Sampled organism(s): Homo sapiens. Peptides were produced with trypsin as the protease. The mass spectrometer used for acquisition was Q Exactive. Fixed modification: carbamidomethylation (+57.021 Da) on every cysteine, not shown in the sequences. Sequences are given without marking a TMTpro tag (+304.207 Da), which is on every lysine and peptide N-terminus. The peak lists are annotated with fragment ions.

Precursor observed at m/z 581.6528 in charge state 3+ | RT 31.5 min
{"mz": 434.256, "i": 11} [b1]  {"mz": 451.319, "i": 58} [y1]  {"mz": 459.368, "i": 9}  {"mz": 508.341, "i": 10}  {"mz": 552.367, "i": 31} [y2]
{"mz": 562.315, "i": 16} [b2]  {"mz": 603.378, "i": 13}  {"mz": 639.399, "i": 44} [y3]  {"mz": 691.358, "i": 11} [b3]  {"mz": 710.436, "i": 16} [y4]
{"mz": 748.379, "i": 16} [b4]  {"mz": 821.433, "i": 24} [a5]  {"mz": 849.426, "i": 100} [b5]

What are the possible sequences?
1. EQEGTPSASTK | 99%

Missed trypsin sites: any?
Missed cleavages: none.

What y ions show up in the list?
y1, y2, y3 and y4.